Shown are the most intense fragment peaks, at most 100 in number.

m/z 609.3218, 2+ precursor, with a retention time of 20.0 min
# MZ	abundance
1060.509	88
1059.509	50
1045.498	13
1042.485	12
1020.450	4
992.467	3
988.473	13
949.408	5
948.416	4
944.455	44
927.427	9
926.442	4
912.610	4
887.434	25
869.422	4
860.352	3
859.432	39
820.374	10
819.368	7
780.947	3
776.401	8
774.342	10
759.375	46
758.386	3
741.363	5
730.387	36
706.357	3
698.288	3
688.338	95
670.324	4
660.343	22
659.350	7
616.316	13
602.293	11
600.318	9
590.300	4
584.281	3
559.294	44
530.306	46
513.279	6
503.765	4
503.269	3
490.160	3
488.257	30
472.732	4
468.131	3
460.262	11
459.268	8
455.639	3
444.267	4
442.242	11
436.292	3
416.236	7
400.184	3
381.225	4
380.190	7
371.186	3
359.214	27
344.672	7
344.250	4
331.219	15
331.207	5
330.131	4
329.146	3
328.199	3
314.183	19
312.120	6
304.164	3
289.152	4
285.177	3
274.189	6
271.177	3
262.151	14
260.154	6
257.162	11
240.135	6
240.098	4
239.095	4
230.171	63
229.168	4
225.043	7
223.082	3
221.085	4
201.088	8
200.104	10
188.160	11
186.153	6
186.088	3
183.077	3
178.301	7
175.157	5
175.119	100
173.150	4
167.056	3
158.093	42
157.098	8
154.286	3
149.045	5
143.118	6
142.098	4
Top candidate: (tmt)-EEAEAQGVR (prob. 0.99)
Modified residues: a TMT 6/10/11-plex tag on the N-terminus
Cleavages seen: 8 of 8
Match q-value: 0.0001
Source protein: Hepatoma-derived growth factor (Hdgf, P51859)
Position in protein: 224-232
Precursor neutral mass: 1216.629 Da
Peak identities: y1 = 175.119, y2 = 274.189, y3 = 331.207, y4 = 459.268, y5 = 530.306, y6 = 659.350, y7 = 730.387, y8 = 859.432, b1 = 359.214, b2 = 488.257, b3 = 559.294, b4 = 688.338, b5 = 759.375, b6 = 887.434, b7 = 944.455, y1-NH3 = 158.093, y2-NH3 = 257.162, y3-NH3 = 314.183, y4-NH3 = 442.242, y5-NH3 = 513.279, b4-H2O = 670.324, b5-H2O = 741.363, b6-H2O = 869.422, b7-H2O = 926.442, b7-NH3 = 927.427, a1 = 331.219, a2 = 460.262, a4 = 660.343, precursor-H2O^2+ = 600.318, int GV = 157.098, int EA-H2O = 183.077, int QG = 186.088, int AQ = 200.104, int EA = 201.088, int EAE-H2O = 312.120, int EAQ = 329.146, int EAE = 330.131, int AEAQ = 400.184, cleaved tag = 230.171
Further peaks fit a co-eluting peptide: (tmt)-ADSSNDEAVADTSRR [z=3] - b2 = 416.236, b3 = 503.269, b4 = 590.300, b6 = 819.368, b7 = 948.416

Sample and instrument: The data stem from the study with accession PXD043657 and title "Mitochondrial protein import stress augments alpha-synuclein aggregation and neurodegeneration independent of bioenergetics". The sample analysed here came from Mus musculus. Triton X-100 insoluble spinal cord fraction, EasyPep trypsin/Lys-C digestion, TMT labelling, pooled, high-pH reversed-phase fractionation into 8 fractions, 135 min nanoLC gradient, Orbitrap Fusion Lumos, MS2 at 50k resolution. Digestion: trypsin. Instrument used: Orbitrap Fusion Lumos.